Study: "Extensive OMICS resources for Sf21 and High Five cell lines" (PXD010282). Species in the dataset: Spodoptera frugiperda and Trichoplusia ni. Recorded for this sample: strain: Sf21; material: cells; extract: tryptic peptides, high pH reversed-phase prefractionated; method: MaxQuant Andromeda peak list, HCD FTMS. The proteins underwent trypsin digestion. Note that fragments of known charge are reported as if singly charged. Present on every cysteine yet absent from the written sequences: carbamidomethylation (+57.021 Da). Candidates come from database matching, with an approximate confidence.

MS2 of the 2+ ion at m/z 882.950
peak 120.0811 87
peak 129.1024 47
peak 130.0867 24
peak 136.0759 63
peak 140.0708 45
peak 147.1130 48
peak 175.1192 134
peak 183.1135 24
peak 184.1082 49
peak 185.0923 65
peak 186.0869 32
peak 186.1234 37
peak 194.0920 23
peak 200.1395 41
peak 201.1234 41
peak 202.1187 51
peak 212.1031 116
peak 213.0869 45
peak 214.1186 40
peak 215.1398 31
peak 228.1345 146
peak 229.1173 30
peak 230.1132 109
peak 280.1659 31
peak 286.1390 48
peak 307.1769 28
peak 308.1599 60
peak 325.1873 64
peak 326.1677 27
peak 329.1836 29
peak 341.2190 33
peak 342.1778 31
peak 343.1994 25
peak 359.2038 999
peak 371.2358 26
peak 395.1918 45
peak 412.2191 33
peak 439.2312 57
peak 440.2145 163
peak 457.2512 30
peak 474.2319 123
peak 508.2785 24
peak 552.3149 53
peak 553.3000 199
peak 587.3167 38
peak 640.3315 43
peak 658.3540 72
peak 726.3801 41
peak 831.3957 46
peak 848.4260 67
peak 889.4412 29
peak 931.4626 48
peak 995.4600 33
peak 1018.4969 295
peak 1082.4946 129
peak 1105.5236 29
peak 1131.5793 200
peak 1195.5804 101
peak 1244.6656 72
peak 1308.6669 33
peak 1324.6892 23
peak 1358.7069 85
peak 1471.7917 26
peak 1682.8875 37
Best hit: QTLNLLSM[Oxidation]W[Trp->Kynurenin]AIDPSR (0.90)
Theoretical neutral mass: 1763.8876 Da
Bond coverage: 12 of 14
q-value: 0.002
Order not fixed by the main ion series: Q1-T2, P13-S14
Fragment ions:
175.1192  y1
359.2038  y3
474.2319  y4
587.3167  y5
658.3540  y6
848.4260  y7
995.4600  y8
1082.4946  y9
1195.5804  y10
1308.6669  y11
230.1132  b2
343.1994  b3
342.1778  y3-17
831.3957  y7-17
931.4626  y8-64
1018.4969  y9-64
1131.5793  y10-64
1244.6656  y11-64
1358.7069  y12-64
1471.7917  y13-64
212.1031  b2-18
213.0869  b2-17
325.1873  b3-18
326.1677  b3-17
439.2312  b4-18
440.2145  b4-17
552.3149  b5-18
553.3000  b5-17
202.1187  a2
183.1135  int(LS-18)
185.0923  int(PS)
200.1395  int(LN-28)
201.1234  int(LS)
215.1398  int(TL)
228.1345  int(LN)
229.1173  int(ID)
329.1836  int(TLN)
341.2190  int(LNL)